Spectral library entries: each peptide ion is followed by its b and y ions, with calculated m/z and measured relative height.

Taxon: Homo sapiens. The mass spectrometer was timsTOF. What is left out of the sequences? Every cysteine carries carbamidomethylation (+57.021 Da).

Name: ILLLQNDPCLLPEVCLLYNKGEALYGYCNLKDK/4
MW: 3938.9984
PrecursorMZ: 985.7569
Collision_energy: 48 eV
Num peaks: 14
390.235 78 y3
453.344 54 b4
581.402 40 b5
695.445 41 b6
777.392 19 y6
810.472 100 b7
940.456 34 y7
968.467 51 y16 2+
997.477 63 y8
1025.009 75 y17 2+
1067.555 54 b9
1160.541 42 y9
1180.639 30 b10
1324.148 53 y22 2+

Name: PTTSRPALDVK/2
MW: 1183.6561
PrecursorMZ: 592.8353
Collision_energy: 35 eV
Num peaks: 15
246.181 93 y2
361.208 48 y3
387.187 5 b4
474.292 30 y4
543.289 58 b5
640.341 37 b6
642.382 47 y6
711.378 22 b7
798.483 26 y7
824.462 55 b8
885.515 20 y8
939.489 100 b9
986.563 46 y9
1038.558 8 b10
1087.611 53 y10

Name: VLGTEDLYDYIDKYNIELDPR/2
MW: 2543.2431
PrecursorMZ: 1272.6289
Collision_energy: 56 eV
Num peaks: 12
272.172 84 y2
371.229 79 b4
387.199 14 y3
500.271 23 b5
500.283 84 y4
615.298 67 b6
629.325 69 y5
728.383 60 b7
856.452 52 y7
1006.473 92 b9
1262.638 30 y10
1282.620 100 b11

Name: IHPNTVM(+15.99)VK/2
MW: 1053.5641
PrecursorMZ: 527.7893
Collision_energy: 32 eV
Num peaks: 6
251.150 42 b2
462.246 21 b4
593.333 12 y5
707.376 18 y6
804.428 100 y7
809.397 12 b7

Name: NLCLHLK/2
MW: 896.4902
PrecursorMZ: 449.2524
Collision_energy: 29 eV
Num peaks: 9
228.134 10 b2
260.197 100 y2
388.165 51 b3
397.256 86 y3
501.249 39 b4
510.340 59 y4
638.308 74 b5
670.370 86 y5
783.455 36 y6

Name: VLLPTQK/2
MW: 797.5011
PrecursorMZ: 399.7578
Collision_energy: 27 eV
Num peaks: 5
213.160 100 b2
376.219 67 y3
473.272 48 y4
586.356 89 y5
699.440 32 y6